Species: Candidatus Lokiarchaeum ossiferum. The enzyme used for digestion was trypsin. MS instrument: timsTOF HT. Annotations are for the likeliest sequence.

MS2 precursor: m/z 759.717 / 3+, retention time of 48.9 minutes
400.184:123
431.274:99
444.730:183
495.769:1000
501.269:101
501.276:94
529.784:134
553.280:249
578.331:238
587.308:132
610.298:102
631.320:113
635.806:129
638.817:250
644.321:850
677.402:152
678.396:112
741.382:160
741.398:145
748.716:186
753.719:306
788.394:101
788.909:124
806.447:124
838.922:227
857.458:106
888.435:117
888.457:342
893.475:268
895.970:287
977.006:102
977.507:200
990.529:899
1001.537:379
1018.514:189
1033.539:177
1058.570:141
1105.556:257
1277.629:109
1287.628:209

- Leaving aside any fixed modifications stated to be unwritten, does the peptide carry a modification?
  No, none.

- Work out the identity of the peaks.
  * 400.18 = internal IGND
* 444.73 = b8++
* 495.77 = y9++
* 501.28 = b9++
* 529.78 = b10++
* 553.28 = y10++
* 578.33 = y5
* 610.30 = y11++
* 635.81 = b12-NH3++
* 638.82 = y12++
* 644.32 = b12++
* 677.40 = y6
* 741.38 = b7
* 753.72 = parent-H2O+++
* 806.45 = y7
* 888.46 = b8
* 893.48 = y8
* 990.53 = y9
* 1001.54 = b9
* 1058.57 = b10
* 1105.56 = y10
* 1287.63 = b12

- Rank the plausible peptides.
  LEGRPSTFIGNDPSEVFGNIK
Estimated probability: 99%

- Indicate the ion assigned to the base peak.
  The peak at m/z 495.769 belongs to y9++, i.e. the last 9 residues (PSEVFGNIK), charge 2+.

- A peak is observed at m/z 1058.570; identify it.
  m/z 1058.570 is b10: the first 10 residues (LEGRPSTFIG), charge 1+.

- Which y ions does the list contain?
  y5, y6, y7, y8, y9, y10, y11 and y12.

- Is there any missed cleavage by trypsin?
  No site was missed.